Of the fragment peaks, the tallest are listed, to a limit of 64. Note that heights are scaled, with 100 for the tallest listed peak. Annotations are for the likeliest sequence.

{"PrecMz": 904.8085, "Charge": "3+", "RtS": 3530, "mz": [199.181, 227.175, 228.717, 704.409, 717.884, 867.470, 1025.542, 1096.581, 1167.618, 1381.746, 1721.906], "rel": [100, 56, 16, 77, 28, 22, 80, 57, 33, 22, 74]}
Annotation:
| m/z | ion |
|---|---|
| 199.181 | a2 |
| 227.175 | b2 |
| 704.409 | y6 |
| 867.470 | y7 |
| 1025.542 | y9 |
| 1096.581 | y10 |
| 1167.618 | y11 |
| 1381.746 | y13 |
| 1721.906 | y16 |
Possible peptides:
#1 ILADYDTAKPGWTIAAGTYPLYVGR, probability 0.90
Elemental formula: C127H190N30O36; Bond coverage: 8 of 24; Protein: Beta-glucosidase (CCNA_01832, A0A0H3C8A9); Protein positions: 718-742; Neutral mass: 2711.404 Da

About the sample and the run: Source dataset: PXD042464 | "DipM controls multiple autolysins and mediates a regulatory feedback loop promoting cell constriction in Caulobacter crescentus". Species of origin: Caulobacter vibrioides. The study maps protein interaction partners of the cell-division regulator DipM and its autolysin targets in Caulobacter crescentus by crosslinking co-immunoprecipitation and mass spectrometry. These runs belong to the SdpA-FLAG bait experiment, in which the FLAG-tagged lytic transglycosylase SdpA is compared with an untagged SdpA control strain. Digestion: trypsin. Fragmentation by HCD; spectra measured on Q Exactive Plus.